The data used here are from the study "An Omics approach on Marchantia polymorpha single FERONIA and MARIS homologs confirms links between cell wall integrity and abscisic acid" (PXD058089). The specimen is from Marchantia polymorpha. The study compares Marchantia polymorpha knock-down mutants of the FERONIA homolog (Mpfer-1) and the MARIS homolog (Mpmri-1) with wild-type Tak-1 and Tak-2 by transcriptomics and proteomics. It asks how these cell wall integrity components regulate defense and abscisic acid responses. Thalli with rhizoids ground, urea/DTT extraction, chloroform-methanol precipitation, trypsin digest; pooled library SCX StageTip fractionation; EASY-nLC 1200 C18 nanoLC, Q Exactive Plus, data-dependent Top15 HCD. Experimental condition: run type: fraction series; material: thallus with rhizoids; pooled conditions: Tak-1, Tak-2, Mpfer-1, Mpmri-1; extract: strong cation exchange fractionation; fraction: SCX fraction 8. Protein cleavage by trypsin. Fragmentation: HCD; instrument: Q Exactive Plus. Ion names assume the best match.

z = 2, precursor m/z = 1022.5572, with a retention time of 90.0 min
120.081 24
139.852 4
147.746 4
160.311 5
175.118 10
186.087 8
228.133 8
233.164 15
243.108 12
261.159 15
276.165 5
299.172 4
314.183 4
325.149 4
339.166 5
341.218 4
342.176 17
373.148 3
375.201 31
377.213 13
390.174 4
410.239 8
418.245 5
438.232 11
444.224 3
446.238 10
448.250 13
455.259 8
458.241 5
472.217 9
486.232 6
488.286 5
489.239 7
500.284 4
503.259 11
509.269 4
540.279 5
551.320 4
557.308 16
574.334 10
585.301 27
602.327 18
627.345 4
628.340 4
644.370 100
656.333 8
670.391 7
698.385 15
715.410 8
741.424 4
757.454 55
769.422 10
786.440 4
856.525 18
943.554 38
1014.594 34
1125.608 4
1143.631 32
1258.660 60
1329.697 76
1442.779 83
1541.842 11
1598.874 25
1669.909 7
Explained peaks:
y1 +R	175.118
y2 +T	276.165
y3 +T	377.213
y4 +A	448.250
y6 +PV	644.370
y7 +L	757.454
y8 +V	856.525
y9 +S	943.554
y10 +A	1014.594
y11 +E	1143.631
y12 +D	1258.660
y13 +A	1329.697
y14 +L	1442.779
y15 +V	1541.842
y16 +G	1598.874
y17 +A	1669.909
b2 +FL	261.159
b3 +N	375.201
b4 +A	446.238
b5 +G	503.259
b6 +V	602.327
b7 +L	715.410
b8 +A	786.440
y6-NH3	627.345
b5-NH3	486.232
b6-NH3	585.301
b7-NH3	698.385
b8-NH3	769.422
a2	233.164
a4	418.245
a6	574.334
NA internal	186.087
LN internal	228.133
NAG internal	243.108
LNA internal	299.172
AGVL internal	341.218
NAGV internal	342.176
imm. F	120.081
Plausible peptides:
1) FLNAGVLADEASVLPVATTR [0.99]
Modified residues: none; Monoisotopic mass: 2043.1001 Da; Share of listed intensity explained: 85%; Bond coverage: 17 of 19; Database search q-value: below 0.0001